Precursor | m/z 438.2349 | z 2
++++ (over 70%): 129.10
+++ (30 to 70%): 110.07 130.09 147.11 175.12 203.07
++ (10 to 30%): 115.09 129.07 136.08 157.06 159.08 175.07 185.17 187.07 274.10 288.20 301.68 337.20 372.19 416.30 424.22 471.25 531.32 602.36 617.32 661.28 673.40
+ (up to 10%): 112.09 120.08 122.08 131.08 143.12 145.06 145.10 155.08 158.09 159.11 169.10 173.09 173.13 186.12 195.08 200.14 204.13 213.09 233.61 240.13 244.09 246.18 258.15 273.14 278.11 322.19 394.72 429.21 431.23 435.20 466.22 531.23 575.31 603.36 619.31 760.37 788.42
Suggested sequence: SDAADKLR
Estimated confidence: 99%
Mods: none; Theoretical neutral mass: 874.4508 Da; Cleavages seen: 7 of 7; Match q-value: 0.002; Specificity: one end was not made by the enzyme; Order taken from the database: none
Identified fragments: 175.12 is y1 +R | 288.20 is y2 +L | 416.30 is y3 +K | 531.32 is y4 +D | 602.36 is y5 +A | 301.68 is y5 2+ | 673.40 is y6 +A | 337.20 is y6 2+ | 788.42 is y7 +D | 394.72 is y7 2+ | 203.07 is b2 +SD | 274.10 is b3 +A | 158.09 is y1-NH3 | 175.07 is a2 | 112.09 is immonium R-NH3

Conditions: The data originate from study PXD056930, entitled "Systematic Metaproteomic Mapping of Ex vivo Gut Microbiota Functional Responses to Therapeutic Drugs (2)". The study tests how 312 therapeutic compounds affect the metaproteomes of six ex vivo cultured human gut microbiota, looking at functional redundancy and antimicrobial resistance proteins. This deposit holds two label-free runs from the drug-screen plates. Sample details: organism: human gut metagenome; material: feces (ex vivo cultured gut microbiota). Protease used: trypsin. Fragment spectra were generated by HCD and measured on Orbitrap Exploris 480.